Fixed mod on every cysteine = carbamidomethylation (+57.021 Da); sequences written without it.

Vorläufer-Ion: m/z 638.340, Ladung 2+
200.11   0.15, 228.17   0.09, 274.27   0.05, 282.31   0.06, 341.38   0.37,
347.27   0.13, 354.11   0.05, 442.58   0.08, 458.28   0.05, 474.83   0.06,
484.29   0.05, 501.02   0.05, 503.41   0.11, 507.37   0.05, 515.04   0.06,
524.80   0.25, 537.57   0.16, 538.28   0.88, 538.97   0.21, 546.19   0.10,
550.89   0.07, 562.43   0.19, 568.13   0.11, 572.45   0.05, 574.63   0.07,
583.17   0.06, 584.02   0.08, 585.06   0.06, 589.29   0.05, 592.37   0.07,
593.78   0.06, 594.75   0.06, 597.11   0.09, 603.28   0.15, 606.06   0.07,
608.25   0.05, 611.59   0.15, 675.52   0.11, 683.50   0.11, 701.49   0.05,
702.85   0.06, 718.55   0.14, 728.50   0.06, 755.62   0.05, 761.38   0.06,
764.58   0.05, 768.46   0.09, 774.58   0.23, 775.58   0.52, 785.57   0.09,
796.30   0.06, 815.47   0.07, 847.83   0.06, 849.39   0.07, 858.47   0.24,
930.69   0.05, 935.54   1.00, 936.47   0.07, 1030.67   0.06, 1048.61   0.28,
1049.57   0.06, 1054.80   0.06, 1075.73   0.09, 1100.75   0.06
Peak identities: {"200.11": "a2", "228.17": "b2", "341.38": "b3", "347.27": "y3", "484.29": "b4-NH3", "503.41": "y5", "524.80": "y11++", "701.49": "y8-NH3", "718.55": "y8", "775.58": "y9", "935.54": "y10", "936.47": "y10 isotope", "1030.67": "y11-H2O", "1048.61": "y11", "1049.57": "y11 isotope"}
Best match: NLLCGSGAGVISK [99%]
Theoretical neutral mass: 1274.6653 Da | Bonds covered: 6 of 12 | Neutral mass: 1274.665 Da

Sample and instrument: Sample: Sus scrofa domesticus. SDS protein extraction, SDS-PAGE (4-20%) cut into 20 bands, in-gel digestion, C18 zip-tip cleanup; nanoLC (PepMap C18 50 cm, 90 min gradient) on LTQ Orbitrap Velos, positive DDA top-20 CID. The protease used was trypsin. MS2 spectra: CID, acquired on LTQ Orbitrap Velos. Low-resolution MS/MS; allow 0.5 m/z on fragment masses.